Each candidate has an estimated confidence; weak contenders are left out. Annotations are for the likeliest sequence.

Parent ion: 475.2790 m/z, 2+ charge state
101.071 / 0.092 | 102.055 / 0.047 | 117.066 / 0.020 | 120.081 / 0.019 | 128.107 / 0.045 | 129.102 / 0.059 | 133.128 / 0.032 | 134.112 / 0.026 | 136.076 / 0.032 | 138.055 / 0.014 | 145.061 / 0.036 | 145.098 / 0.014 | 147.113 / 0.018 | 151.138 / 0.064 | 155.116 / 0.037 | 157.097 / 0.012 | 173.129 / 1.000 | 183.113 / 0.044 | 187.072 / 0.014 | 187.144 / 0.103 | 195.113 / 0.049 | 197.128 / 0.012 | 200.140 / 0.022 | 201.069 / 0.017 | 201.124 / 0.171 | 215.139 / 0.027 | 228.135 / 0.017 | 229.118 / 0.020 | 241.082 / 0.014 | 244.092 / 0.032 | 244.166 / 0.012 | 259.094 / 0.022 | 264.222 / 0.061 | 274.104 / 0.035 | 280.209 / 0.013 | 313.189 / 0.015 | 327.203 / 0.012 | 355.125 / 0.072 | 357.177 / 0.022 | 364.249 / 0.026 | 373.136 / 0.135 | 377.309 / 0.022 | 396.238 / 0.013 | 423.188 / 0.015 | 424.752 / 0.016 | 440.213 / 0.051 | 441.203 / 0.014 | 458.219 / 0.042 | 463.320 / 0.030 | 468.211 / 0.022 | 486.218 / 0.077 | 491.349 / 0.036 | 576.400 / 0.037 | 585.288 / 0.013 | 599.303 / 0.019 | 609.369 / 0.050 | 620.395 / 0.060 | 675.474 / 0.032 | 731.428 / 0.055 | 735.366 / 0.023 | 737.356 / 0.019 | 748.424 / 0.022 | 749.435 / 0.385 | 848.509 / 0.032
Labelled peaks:
immonium E: 102.055
y1-H2O: 133.128
y1-NH3: 134.112
y1: 151.138
a2: 173.129
b2-H2O: 183.113
internal NI-CO: 200.140
b2: 201.124
internal NI: 228.135
internal VE: 229.118
internal EE-H2O: 241.082
internal EN: 244.092
internal EE: 259.094
y2: 264.222
internal EEN-H2O: 355.125
internal ENI: 357.177
internal EEN: 373.136
y3: 377.309
y7²⁺: 424.752
b4-H2O: 441.203
internal EENI: 486.218
y4: 491.349
y5: 620.395
y6-H2O: 731.428
y6: 749.435
y7: 848.509
Sequences that fit:
- TVEENILK[Label:2H(4)] (high, 99%)
Elemental formula: C41H68[2H]4N10O15; Monoisotopic mass: 948.5430 Da; Matched intensity: 69%; Bonds covered: 7 of 7; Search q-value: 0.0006; Protein: Helicase SRCAP (SRCAP, Q6ZRS2); Protein positions: 2171-2178; Measured neutral mass: 948.543 Da; Residues whose order the peaks leave open: none

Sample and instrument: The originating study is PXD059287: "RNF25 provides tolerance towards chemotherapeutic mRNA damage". Sampled organism(s): Homo sapiens. Experimental condition: strain: HAP1; material: cells; dose: 5 µM; time: 4 hours; extract: diGly (ubiquitin remnant) peptide enrichment. Protease: trypsin. MS2 spectra: HCD, acquired on Q Exactive Plus.